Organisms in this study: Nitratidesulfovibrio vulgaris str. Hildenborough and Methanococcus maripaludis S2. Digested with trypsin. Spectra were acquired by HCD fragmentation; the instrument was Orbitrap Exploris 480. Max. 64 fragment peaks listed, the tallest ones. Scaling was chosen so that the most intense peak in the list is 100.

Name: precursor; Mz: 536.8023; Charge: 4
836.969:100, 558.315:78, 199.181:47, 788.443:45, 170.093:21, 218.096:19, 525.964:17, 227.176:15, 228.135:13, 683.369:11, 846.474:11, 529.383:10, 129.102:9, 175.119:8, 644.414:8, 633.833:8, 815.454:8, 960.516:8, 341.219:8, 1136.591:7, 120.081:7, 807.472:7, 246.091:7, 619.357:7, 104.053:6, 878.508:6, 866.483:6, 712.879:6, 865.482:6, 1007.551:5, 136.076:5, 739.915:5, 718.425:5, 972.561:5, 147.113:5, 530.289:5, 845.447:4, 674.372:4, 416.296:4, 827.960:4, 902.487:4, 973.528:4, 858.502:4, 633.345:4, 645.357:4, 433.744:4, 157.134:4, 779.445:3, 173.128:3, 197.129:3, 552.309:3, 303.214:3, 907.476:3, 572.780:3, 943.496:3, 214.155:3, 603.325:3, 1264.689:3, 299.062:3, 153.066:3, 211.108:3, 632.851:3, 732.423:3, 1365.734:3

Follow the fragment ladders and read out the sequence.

The precursor sits at m/z 536.8023 with charge 4+, so the neutral mass is 2143.180 Da.

y-ion series, C-terminus onward, starting at 19.018 (water plus a proton):
y1 175.119: +156.101 = R
y2 303.214: +128.095 = K
y3 416.296: +113.082 = L/I
y4 529.383: +113.087 = L/I
y5 644.414: +115.031 = D
y6 807.472: +163.058 = Y
y7 878.508: +71.036 = A
y8 1007.551: +129.043 = E
y9 1136.591: +129.040 = E
y10 1264.689: +128.098 = K
y11 1365.734: +101.045 = T
The last y ion falls 778.45 short of MH+, which corresponds to a gap of unknown composition

b ladder as read from the N-terminus, with a proton (1.007) as the base:
b2 227.176: +226.169 = maybe L/I + L/I
b3 341.219: +114.043 = N
b? 779.445: +438.226 = a gap of unknown composition

So far the sequence reads {226.169}N{438.226}TKEEAYDLLKR, with masses in place of the unread parts. L = Leu or Ile.

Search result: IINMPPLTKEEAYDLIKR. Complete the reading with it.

II weighs 226.168, for the gap of 226.169.
MPPL weighs 438.230, for the gap of 438.226.
The peptide's calculated mass is 2143.171 Da.

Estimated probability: 99%
Annotation: {"175.119": "y1", "303.214": "y2", "416.296": "y3", "529.383": "y4", "644.414": "y5", "807.472": "y6", "878.508": "y7", "1007.551": "y8", "1136.591": "y9", "1264.689": "y10", "632.851": "y10^2", "1365.734": "y11", "683.369": "y11^2", "739.915": "y12^2", "788.443": "y13^2", "525.964": "y13^3", "836.969": "y14^2", "558.315": "y14^3", "902.487": "y15^2", "227.176": "b2", "341.219": "b3", "779.445": "b7", "674.372": "y11-H2O^2", "827.960": "y14-H2O^2", "199.181": "a2", "218.096": "internal NM-CO", "228.135": "internal IN", "246.091": "internal NM", "104.053": "imm. M", "136.076": "imm. Y"}